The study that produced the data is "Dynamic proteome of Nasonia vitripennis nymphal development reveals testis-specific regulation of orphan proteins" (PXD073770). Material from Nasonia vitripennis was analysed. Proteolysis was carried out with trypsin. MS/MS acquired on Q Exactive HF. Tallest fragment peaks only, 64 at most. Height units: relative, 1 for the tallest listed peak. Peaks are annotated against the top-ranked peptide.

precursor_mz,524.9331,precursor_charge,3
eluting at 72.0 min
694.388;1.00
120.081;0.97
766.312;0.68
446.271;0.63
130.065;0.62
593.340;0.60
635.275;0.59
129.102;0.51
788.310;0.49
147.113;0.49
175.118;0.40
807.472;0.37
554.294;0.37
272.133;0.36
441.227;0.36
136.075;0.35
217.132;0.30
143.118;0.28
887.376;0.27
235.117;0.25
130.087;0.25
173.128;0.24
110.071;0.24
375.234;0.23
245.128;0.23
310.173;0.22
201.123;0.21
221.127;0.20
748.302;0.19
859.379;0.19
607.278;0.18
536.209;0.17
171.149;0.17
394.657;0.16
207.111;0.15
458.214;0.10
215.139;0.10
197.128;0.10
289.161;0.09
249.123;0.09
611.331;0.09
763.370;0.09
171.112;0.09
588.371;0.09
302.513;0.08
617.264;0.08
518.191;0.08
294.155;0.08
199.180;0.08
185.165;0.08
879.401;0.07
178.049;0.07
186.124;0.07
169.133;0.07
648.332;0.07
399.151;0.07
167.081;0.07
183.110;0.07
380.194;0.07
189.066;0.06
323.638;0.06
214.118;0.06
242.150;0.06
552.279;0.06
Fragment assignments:
| m/z | ion |
|---|---|
| 175.118 | y(1) +R |
| 375.234 | y(3) +SL |
| 446.271 | y(4) +A |
| 593.340 | y(5) +F |
| 694.388 | y(6) +T |
| 807.472 | y(7) +I |
| 235.117 | b(2) +HP |
| 536.209 | b(5) +DAD |
| 635.275 | b(6) +V |
| 766.312 | b(7) +M |
| 879.401 | b(8) +I |
| 617.264 | b(6)-H2O |
| 748.302 | b(7)-H2O |
| 607.278 | a(6) |
| 173.128 | internal SL-CO |
| 197.128 | internal IT-H2O |
| 201.123 | internal SL |
| 215.139 | internal IT |
| 221.127 | internal TF-CO |
| 249.123 | internal TF |
| 399.151 | internal PDAD |
| 110.071 | immonium H |
| 120.081 | immonium F |
Top hit: HPDADVMITFASLR
Estimated probability: 99%
Calculated mass: 1571.7766 Da; Intensity explained: 51%; Backbone bonds with an ion: 9 of 13; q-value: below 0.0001; Organism: Nasonia vitripennis; Neutral mass: 1571.777 Da; Order taken from the database: H1-P2, D3-D5, S12-L13